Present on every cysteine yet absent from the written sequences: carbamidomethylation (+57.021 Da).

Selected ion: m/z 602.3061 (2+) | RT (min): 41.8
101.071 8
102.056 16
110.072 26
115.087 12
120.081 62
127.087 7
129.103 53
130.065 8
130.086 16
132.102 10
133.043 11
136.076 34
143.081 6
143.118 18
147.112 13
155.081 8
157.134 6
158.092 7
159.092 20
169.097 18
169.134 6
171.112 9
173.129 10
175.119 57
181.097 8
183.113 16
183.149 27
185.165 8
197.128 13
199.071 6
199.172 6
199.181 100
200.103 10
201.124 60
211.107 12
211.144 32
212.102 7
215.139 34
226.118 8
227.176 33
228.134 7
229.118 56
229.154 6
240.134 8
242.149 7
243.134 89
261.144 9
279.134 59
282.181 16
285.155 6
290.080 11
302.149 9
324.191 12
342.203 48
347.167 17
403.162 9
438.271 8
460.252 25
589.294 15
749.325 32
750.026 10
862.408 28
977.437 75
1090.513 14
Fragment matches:
immonium E	102.056
immonium C(cam)	133.043
y1-NH3	158.092
y1	175.119
a2	199.181
b2	227.176
b3-H2O	324.191
b3	342.203
y3	347.167
internal LCE	403.162
y4	460.252
y5	589.294
y6	749.325
y7	862.408
y8	977.437
y9	1090.513
ID: ILDLCELGDR (confidence 99%)
Modifications: only the fixed ones
Precursor error: +0.9 ppm
Explained intensity: 36%
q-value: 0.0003
Precursor neutral mass: 1202.598 Da

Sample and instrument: The biological material was derived from Macrostomum lignano. Protease for the digest: trypsin. Precursors were fragmented using HCD; instrument: Q Exactive.